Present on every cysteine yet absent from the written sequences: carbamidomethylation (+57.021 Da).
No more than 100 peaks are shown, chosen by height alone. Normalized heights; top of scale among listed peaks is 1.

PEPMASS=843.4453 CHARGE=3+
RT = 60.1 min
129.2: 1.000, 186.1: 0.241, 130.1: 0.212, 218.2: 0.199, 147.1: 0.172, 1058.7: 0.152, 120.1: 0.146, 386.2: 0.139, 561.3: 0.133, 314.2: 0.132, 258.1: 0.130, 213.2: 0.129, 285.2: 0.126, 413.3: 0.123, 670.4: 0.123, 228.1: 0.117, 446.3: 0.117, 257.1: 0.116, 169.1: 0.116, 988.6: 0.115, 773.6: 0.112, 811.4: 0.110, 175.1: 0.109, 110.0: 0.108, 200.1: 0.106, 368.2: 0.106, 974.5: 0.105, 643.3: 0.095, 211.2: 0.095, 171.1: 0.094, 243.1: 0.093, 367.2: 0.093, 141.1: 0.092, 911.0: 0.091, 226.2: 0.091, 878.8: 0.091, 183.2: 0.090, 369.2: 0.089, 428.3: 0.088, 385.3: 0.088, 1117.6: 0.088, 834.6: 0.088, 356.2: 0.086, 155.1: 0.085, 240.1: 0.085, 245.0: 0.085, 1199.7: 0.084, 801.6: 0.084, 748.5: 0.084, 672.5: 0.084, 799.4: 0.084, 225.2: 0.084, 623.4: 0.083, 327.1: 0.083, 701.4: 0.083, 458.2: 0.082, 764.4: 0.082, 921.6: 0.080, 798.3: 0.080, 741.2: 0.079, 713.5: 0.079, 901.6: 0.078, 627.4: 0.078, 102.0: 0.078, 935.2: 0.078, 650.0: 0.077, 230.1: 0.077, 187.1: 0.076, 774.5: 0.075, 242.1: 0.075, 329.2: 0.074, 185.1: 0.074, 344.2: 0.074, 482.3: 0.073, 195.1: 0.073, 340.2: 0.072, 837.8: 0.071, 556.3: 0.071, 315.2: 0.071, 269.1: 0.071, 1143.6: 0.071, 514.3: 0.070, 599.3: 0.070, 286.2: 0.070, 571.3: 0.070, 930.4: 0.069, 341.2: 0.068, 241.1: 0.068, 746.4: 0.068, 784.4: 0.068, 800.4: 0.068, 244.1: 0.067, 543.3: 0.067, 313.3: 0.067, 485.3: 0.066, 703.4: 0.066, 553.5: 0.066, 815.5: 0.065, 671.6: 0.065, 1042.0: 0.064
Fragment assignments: 147.1 is y1 +K | 218.2 is y2 +A | 446.3 is y4 +EV | 561.3 is y5 +D | 773.6 is y7 +LV | 901.6 is y9 +GA | 988.6 is y10 +S | 1117.6 is y11 +E | 623.4 is y12^2+ +K | 1058.7 is y20^2+ | 1143.6 is y22^2+ +AV | 186.1 is b2 +GK | 243.1 is b3 +G | 314.2 is b4 +A | 413.3 is b5 +V | 571.3 is b7 +SA | 670.4 is b8 +V | 935.2 is b19^2+ | 1042.0 is b21^2+ +VD | 129.2 is y1-H2O | 428.3 is y4-H2O | 643.3 is y6-NH3 | 169.1 is b2-NH3 | 225.2 is b3-H2O | 226.2 is b3-NH3 | 482.3 is b6-H2O | 385.3 is a5
Hits:
- GKGAVSAVQQELDKESGALVDEVAK, probability 99%
Formula: C107H182N30O40; Error: +0.4 ppm; Share of listed intensity explained: 38%; Bond coverage: 16 of 24; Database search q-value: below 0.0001; Protein's organism: Mus musculus

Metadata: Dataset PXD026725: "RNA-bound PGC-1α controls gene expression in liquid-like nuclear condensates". The sample material stems from Mus musculus. Proteins were subjected to digestion with trypsin. Expect fragment mass errors of up to 0.5 m/z.